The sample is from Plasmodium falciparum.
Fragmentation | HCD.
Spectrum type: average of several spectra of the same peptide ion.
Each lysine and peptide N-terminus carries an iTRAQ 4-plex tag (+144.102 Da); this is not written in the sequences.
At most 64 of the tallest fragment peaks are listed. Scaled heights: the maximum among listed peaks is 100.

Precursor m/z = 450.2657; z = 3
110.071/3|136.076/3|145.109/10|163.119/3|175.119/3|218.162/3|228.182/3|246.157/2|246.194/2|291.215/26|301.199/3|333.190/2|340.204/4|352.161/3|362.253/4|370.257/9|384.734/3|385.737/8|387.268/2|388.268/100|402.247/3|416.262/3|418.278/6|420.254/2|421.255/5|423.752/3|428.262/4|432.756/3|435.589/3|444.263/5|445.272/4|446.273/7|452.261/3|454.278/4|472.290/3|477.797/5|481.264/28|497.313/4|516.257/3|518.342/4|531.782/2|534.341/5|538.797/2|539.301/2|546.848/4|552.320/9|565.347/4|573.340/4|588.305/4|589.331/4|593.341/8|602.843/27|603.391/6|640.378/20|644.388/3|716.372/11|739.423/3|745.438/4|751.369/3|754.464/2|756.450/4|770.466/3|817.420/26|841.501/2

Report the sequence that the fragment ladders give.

With m/z 450.2657 and charge 3+, the precursor has a neutral mass of 1347.775 Da.

Reading the y ions from the C-terminus, with water plus a proton (19.018) as the start:
y1 291.215: +272.197 = K(+144.10)
y2 388.268: +97.053 = P
y? 756.450: +368.182 = an unread stretch
From the end of the y ladder to the whole peptide (MH+): 592.33 = an unread stretch

b series from the N-terminal end, starting value H+ (1.007):
b1 246.157: +245.150 = T with the terminal +144.10
b2 333.190: +87.033 = S
b3 446.273: +113.083 = L/I
b4 593.341: +147.068 = F

So far the sequence reads TSLF<gap 368.182>PK, with masses in place of the unread parts. Mass does not tell L from I, so L stands for either.

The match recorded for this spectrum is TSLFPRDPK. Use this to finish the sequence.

The gap of 368.182 is PRD, calculated 368.181.
Peptide mass: 1347.775 Da (calculated).

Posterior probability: 0.99
Peak annotations:
  145.11 cleaved tag
  218.16 a1
  246.16 b1
  291.22 y1
  333.19 b2
  370.26 y2-18
  388.27 y2
  418.28 a3
  423.75 b6(2+)
  428.26 b3-18
  444.26 precursor-18(3+)
  446.27 b3
  452.26 y6(2+)
  481.26 b7(2+)
  516.26 FPRD internal
  552.32 y8(2+)
  565.35 a4
  593.34 b4
  739.42 y5-17
  756.45 y5